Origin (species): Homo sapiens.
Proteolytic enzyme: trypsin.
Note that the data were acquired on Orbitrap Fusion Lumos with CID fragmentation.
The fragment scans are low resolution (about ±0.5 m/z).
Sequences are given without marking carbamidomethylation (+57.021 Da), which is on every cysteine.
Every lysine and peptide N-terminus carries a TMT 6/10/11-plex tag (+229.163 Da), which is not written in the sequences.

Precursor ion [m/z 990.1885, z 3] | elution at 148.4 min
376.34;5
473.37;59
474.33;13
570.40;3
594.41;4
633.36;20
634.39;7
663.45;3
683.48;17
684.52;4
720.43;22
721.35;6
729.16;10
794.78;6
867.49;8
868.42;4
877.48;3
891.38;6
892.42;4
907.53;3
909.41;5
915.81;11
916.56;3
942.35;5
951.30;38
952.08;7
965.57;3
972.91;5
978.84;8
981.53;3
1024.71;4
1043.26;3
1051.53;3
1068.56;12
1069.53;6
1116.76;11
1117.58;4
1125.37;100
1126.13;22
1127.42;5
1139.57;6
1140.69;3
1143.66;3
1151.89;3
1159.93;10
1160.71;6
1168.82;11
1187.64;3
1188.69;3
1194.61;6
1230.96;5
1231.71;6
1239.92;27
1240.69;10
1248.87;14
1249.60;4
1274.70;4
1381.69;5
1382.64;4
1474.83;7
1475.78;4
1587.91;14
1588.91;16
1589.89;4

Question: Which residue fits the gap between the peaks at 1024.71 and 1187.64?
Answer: gap=162.93; residue=tyrosine (Y); residue mass=163.06

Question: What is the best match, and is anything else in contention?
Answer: LINLPEDYSSLINQASNFSCPK
Estimated confidence: confident, 99%

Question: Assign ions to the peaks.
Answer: b18++ at 1125.37, y2 at 473.37, b15++ at 951.30, b20-H2O++ at 1239.92, y4 at 720.43, y3 at 633.36, b4 at 683.48, b12 iso1 at 1588.91, b12 at 1587.91, b20++ at 1248.87, y2 iso1 at 474.33, y7 at 1068.56, b14++ at 915.81, b19++ at 1168.82, b11-H2O++ at 729.16, y5 at 867.49, b11 at 1474.83, y8 at 1139.57, y7 iso1 at 1069.53, y4 iso1 at 721.35, y10 at 1381.69, y1 at 376.34, b7 at 1024.71, y5 iso1 at 868.42, b4 iso1 at 684.52, y9-H2O at 1249.60, b9 at 1274.70, b11 iso1 at 1475.78, y10 iso1 at 1382.64, y6 at 981.53, b8 at 1187.64, y8 iso1 at 1140.69, b3 at 570.40, y18++ at 1143.66, b8 iso1 at 1188.69

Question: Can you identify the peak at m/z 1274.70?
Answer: m/z: 1274.70 | Ion: b9 | Description: the first 9 residues (LINLPEDYS), charge 1+